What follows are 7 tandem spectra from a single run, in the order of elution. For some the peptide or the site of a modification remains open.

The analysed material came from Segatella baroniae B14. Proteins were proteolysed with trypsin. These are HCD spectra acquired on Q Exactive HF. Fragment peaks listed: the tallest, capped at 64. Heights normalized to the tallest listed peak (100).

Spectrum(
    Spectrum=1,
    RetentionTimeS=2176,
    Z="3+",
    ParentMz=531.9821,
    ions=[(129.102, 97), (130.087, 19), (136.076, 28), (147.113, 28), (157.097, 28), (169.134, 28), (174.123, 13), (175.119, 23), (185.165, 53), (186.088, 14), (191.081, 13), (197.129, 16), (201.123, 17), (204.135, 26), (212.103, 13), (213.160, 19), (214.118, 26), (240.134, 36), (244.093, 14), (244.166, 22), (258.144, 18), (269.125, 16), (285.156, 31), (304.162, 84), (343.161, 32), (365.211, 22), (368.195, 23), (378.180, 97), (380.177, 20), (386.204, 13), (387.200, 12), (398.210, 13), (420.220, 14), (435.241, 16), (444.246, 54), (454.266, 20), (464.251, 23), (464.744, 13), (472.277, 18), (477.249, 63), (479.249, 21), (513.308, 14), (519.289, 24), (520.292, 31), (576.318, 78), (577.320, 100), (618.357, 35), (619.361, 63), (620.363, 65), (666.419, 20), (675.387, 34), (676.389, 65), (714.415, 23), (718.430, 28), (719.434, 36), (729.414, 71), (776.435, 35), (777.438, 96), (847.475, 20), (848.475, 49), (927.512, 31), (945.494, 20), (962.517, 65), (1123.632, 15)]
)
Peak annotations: nothing assigned
Candidate: none found

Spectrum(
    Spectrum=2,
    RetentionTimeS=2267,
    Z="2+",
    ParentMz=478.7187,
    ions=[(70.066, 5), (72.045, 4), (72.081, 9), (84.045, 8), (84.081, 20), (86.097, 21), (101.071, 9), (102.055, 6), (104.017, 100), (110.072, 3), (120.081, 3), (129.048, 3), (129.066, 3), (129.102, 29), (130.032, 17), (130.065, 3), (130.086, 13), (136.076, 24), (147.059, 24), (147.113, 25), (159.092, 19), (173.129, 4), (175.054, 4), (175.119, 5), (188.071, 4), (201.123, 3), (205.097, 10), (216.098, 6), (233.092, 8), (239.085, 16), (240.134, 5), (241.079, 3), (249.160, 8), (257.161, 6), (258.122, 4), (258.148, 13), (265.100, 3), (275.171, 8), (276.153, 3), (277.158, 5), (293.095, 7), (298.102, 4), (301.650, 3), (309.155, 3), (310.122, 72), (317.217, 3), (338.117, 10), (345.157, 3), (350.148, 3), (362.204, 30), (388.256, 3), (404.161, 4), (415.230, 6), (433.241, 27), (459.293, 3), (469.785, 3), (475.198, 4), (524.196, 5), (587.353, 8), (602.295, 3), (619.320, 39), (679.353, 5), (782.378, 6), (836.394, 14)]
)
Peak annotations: nothing assigned
Candidate: no reliable match

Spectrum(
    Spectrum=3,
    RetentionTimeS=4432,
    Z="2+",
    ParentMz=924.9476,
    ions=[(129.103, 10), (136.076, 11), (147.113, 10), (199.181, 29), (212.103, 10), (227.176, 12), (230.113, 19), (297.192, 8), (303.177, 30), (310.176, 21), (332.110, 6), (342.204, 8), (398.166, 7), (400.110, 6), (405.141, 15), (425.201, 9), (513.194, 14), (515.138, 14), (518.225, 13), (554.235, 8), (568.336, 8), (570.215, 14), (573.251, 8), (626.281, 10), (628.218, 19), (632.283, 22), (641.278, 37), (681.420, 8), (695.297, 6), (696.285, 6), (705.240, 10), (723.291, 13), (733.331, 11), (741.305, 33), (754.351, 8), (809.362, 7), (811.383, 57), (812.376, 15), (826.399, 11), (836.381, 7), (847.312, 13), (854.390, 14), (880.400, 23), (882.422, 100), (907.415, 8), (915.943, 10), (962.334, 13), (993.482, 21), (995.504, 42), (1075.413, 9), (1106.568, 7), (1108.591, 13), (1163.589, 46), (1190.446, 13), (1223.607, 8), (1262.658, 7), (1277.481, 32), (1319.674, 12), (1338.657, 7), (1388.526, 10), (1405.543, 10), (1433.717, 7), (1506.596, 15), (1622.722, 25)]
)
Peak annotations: nothing assigned
Candidate: no reliable match

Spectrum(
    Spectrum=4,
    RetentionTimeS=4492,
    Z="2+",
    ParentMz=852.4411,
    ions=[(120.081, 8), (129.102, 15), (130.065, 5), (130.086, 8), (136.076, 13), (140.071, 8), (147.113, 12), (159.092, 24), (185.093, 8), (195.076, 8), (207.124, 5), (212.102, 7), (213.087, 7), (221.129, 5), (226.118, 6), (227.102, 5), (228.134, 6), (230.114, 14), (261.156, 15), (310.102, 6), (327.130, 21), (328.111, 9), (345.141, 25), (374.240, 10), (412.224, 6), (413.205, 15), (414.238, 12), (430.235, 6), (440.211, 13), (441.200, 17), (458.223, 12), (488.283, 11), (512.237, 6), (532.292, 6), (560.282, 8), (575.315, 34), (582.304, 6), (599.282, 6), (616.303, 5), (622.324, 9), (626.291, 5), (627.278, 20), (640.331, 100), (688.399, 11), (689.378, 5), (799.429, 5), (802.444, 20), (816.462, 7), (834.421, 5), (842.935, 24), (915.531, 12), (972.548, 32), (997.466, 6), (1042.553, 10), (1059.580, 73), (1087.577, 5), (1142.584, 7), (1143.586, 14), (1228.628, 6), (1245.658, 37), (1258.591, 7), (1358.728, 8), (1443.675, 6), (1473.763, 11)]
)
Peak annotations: nothing assigned
Candidate: unknown
Several fragments fit a peptide of similar m/z: QTDLWSGLNISNLNK, charge 2, m/z 851.94; its peaks: 147.113 y1; 230.114 b2; 261.156 y2; 345.141 b3; 374.240 y3; 458.223 b4; 488.283 y4; 575.315 y5; 688.399 y6; 802.444 y7; 915.531 y8; 972.548 y9; 1059.580 y10; 1245.658 y11; 1473.763 y13

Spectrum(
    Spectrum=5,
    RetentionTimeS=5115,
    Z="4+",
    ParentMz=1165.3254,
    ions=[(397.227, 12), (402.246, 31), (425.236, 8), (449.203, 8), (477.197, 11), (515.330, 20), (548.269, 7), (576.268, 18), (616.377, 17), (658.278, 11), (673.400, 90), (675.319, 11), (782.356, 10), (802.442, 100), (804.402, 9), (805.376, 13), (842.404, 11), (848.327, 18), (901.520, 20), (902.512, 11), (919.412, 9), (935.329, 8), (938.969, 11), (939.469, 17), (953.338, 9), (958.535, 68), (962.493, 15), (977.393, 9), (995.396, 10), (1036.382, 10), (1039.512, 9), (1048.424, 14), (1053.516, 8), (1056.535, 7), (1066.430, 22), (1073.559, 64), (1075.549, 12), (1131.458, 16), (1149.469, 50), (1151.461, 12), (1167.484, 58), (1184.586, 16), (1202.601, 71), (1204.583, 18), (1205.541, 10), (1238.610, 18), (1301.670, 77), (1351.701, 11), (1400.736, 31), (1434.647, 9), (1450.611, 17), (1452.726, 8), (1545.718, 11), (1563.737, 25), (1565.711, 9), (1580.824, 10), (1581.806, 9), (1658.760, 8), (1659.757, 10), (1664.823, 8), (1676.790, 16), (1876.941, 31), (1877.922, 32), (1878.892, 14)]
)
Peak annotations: nothing assigned
Candidate: unidentified

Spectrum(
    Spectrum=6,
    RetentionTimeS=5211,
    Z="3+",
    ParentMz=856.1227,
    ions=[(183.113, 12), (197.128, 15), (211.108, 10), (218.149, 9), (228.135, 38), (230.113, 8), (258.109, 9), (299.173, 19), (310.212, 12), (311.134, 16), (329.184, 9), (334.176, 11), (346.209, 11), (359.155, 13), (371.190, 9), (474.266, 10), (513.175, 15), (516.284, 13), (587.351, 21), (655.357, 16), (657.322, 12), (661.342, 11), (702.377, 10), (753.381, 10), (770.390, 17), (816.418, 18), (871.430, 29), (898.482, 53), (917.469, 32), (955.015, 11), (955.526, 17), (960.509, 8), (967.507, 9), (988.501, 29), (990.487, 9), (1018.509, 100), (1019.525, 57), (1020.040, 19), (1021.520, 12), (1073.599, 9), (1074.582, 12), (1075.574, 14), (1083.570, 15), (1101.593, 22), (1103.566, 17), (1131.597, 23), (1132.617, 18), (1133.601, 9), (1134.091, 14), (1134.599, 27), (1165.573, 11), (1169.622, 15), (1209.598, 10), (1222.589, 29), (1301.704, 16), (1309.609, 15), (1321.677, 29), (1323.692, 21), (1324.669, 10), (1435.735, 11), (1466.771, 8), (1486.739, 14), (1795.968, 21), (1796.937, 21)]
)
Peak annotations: nothing assigned
Candidate: none found

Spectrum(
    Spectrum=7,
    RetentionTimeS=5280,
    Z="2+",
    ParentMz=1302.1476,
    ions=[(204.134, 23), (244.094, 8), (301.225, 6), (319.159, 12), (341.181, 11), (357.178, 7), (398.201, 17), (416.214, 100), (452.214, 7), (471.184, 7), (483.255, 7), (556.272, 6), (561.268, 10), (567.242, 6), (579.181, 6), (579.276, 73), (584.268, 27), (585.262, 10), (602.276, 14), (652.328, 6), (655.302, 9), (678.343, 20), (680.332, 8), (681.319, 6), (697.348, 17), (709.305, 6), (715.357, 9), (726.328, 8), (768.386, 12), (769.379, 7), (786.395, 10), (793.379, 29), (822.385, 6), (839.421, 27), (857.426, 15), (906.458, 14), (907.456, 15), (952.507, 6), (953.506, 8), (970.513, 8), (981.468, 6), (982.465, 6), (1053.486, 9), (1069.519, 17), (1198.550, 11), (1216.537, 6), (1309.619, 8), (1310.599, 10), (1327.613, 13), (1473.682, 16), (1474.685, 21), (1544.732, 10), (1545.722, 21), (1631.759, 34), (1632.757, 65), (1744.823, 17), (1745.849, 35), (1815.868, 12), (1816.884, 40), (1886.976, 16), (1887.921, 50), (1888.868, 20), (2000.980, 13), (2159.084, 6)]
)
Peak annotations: nothing assigned
Candidate: no reliable match